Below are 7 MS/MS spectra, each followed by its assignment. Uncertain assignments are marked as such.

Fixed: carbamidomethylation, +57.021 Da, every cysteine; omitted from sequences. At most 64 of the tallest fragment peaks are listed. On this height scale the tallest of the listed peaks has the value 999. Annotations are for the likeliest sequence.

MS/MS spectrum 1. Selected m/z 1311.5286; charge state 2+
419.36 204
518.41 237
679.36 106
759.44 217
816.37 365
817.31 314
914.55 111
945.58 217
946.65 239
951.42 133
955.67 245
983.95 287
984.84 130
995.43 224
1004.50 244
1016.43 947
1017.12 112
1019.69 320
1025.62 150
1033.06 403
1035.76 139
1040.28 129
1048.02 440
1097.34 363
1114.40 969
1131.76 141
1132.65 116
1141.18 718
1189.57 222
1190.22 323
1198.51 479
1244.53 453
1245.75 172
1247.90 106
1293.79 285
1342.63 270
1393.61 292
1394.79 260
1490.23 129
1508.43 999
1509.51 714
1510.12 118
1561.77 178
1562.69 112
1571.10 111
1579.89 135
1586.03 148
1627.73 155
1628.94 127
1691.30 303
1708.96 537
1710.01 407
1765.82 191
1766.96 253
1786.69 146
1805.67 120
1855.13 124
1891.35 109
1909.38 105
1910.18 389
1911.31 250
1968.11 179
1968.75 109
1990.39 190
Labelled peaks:
  419.36 y3
  518.41 y4
  914.55 y8
  1114.40 y10
  1342.63 y12
  1627.73 y15
  1004.50 y19^2+
  1033.06 y20^2+
  1190.22 y24^2+
  995.43 b12
  1393.61 b16
  1508.43 b17
  1579.89 b18
  1708.96 b19
  1765.82 b20
  759.44 y7-H3PO4
  816.37 y8-H3PO4
  945.58 y9-H3PO4
  1016.43 y10-H3PO4
  1244.53 y12-H3PO4
  983.95 y20-H3PO4^2+
  1019.69 y21-H3PO4^2+
  1048.02 y22-H3PO4^2+
  1141.18 y24-H3PO4^2+
  1198.51 y25-H3PO4^2+
  1561.77 b18-H2O
  955.67 y19-H3PO4^2+ or y18^2+
  1097.34 y22^2+ or y10-NH3
  1394.79 b16 M+1
  1509.51 b17 M+1
  1562.69 b18-H2O M+1
  1710.01 b19 M+1
  1766.96 b20 M+1
Peptide matches:
#1 GADGEGAGPGPEGEVLDAEGGS[Phospho]DVDER 99%
Precursor error: +0.9 ppm

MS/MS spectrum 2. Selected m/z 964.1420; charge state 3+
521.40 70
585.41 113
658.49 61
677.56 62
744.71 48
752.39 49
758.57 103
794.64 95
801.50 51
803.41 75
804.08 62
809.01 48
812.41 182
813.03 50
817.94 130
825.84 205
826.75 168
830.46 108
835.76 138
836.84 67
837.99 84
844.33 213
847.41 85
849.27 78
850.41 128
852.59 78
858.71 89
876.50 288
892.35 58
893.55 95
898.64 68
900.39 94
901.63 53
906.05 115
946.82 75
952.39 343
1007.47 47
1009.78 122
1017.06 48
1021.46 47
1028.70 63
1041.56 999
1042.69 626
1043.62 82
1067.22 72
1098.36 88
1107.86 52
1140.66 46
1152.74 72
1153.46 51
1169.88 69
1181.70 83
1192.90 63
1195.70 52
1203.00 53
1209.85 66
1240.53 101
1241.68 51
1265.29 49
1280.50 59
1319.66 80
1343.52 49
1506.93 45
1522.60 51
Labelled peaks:
  758.57 y8
  1041.56 y11
  521.40 y11^2+
  585.41 y12^2+
  1240.53 y13
  677.56 b7
  952.39 b10
  1181.70 b12
  1522.60 b15
  825.84 b17^2+
  1067.22 b22^2+
  812.41 b18-H3PO4^2+
  876.50 b19-H3PO4^2+
  1042.69 y11 M+1
  1241.68 y13 M+1
Peptide matches:
#1 RPPGVGLGAM[Oxidation]TQS[Phospho]SSGAAQPSVSPVAASVK 30%
#2 RPPGVGLGAM[Oxidation]TQSS[Phospho]SGAAQPSVSPVAASVK 30%
#3 RPPGVGLGAM[Oxidation]TQSSS[Phospho]GAAQPSVSPVAASVK 30%

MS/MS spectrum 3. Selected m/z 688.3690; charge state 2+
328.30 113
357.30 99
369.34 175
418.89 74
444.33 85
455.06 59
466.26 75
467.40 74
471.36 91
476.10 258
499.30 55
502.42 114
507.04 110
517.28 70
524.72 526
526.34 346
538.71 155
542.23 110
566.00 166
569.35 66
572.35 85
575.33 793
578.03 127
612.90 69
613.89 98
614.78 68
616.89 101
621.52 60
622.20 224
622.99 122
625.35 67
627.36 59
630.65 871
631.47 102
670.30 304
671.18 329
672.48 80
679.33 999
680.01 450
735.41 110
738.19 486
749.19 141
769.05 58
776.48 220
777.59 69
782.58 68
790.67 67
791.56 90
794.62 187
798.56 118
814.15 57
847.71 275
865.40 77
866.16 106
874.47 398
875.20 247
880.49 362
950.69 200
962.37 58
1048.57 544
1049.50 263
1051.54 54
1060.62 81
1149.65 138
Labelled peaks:
  542.23 y4
  880.49 y8
  1048.57 y10
  524.72 y10^2+
  1149.65 y11
  328.30 b3
  444.33 y4-H3PO4
  782.58 y8-H3PO4
  950.69 y10-H3PO4
  1051.54 y11-H3PO4
  526.34 y11-H3PO4^2+
  476.10 y10-H3PO4^2+ or y9^2+
  575.33 y11^2+ or b6-H2O
  679.33 p-H2O^2+
  1049.50 y10 M+1
Peptide matches:
#1 LITPAPAGLS[Phospho]LSR 55%
#2 LITPAPAGLSLS[Phospho]R 40%

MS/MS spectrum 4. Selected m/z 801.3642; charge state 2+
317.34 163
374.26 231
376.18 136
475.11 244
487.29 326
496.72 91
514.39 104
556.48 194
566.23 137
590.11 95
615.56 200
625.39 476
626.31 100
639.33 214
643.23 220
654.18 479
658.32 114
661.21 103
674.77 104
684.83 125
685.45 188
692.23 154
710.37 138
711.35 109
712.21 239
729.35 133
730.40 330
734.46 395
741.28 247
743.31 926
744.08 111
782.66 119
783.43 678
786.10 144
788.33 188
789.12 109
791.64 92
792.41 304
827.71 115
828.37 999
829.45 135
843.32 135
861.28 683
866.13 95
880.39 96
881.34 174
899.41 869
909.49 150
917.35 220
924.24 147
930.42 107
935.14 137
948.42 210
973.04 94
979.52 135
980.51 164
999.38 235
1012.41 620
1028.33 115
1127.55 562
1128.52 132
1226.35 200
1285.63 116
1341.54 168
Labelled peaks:
  317.34 y3
  374.26 y4
  487.29 y5
  654.18 y6
  741.28 y7
  828.37 y8
  899.41 y9
  1012.41 y10
  1127.55 y11
  1341.54 y13
  376.18 b3
  475.11 b4
  590.11 b5
  861.28 b8
  948.42 b9
  1285.63 b12
  643.23 y7-H3PO4
  730.40 y8-H3PO4
  881.34 y9-H2O
  843.32 b8-H2O
  930.42 b9-H2O
  792.41 p-H2O^2+
  829.45 y8 M+1
Peptide matches:
#1 M[Oxidation]LDVDLASSS[Phospho]LGAAR 95%
Precursor error: -1.8 ppm

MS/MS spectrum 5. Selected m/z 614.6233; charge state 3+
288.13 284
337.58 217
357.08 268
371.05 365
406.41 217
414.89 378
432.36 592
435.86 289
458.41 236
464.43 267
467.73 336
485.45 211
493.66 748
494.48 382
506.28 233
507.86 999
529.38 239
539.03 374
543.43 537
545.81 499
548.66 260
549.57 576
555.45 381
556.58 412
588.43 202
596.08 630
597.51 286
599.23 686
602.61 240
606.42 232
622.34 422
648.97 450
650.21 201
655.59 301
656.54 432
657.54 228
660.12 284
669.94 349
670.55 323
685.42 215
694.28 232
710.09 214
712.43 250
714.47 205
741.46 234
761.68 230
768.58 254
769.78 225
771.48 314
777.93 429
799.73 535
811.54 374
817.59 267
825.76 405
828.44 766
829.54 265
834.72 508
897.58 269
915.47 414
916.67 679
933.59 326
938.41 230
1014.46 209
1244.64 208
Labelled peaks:
  288.13 y2
  432.36 y4
  599.23 y5
  670.55 y6
  741.46 y7
  828.44 y8
  414.89 y8^2+
  464.43 y9^2+
  549.57 y11^2+
  915.47 b10
  458.41 b10^2+
  1014.46 b11
  507.86 b11^2+
  622.34 b14^2+
  777.93 b17^2+
  834.72 b18^2+
  817.59 b10-H3PO4
  685.42 b16-H3PO4^2+
  655.59 y15-H3PO4^2+ or y14^2+
  829.54 y8 M+1
Peptide matches:
#1 S[Phospho]PLGPGGVGLVSAAS[Phospho]GSLR 70%
#2 S[Phospho]PLGPGGVGLVSAASGS[Phospho]LR 30%

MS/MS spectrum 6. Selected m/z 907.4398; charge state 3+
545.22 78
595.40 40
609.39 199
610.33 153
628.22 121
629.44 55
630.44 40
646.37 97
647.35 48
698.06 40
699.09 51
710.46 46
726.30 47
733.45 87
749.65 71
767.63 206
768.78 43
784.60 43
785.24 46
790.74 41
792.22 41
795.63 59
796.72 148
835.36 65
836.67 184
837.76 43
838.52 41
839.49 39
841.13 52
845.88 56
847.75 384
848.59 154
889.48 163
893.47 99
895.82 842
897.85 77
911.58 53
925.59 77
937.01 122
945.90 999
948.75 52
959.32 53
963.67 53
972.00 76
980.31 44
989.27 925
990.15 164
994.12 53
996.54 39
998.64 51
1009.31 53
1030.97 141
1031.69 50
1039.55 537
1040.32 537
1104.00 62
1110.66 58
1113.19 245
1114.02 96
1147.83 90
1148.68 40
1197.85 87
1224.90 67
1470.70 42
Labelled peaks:
  609.39 y5
  710.46 y6
  767.63 y7
  925.59 y9
  996.54 y10
  1110.66 y11
  1197.85 y12
  628.22 y13^2+
  847.75 y18^2+
  945.90 y20^2+
  989.27 y21^2+
  1039.55 y22^2+
  1113.19 y23^2+
  1147.83 y24-H2O^2+
  646.37 b6-H3PO4
  726.30 b6-H2O
  733.45 b7-H3PO4
  889.48 b18-H2O^2+
  1224.90 b26-H3PO4^2+
  1030.97 y22-H2O^2+ or y22-NH3^2+
  647.35 b6-H3PO4 M+1
  768.78 y7 M+1
Peptide matches:
#1 LS[Phospho]QSFTSPVSPLAAGSNASAGTPHLSR 60%
#2 LSQS[Phospho]FTSPVSPLAAGSNASAGTPHLSR 30%
#3 LSQSFTS[Phospho]PVSPLAAGSNASAGTPHLSR 10%

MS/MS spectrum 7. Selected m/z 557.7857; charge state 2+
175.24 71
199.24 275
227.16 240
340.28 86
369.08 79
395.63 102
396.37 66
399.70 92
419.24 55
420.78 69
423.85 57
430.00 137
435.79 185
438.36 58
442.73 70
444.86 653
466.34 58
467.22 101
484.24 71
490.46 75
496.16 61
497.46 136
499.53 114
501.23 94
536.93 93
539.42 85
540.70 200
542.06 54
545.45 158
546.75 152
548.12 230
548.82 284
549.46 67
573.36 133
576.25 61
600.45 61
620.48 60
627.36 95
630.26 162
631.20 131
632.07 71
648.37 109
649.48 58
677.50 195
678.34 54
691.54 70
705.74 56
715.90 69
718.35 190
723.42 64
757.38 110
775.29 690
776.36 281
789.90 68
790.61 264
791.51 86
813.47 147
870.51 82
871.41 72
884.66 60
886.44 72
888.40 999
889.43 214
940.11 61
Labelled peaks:
  175.24 y1
  631.20 y5
  718.35 y6
  775.29 y7
  888.40 y8
  444.86 y8^2+
  501.23 y9^2+
  227.16 b2
  340.28 b3
  484.24 b5
  466.34 b5-H2O
  199.24 a2
  548.82 p-H2O^2+
  632.07 y5 M+1
  776.36 y7 M+1
  889.43 y8 M+1
Peptide matches:
#1 ILLGSAS[Phospho]FAR 99%
Precursor error: -1.4 ppm

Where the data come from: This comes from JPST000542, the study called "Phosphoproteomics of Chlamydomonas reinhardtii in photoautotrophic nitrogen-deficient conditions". The study asks which phosphorylation events depend on the kinase TAR1 in Chlamydomonas reinhardtii under photoautotrophic nitrogen-deficient conditions with air containing 5% CO2. Wild type, the tar1-1 mutant and a third line (C1, probably a complemented line) were sampled at 0, 0.5 and 6 h, with four replicates each, for phosphoproteomics. Enzyme used for proteolysis: trypsin. Measured on LTQ Orbitrap. Fragment tolerance: 0.5 m/z.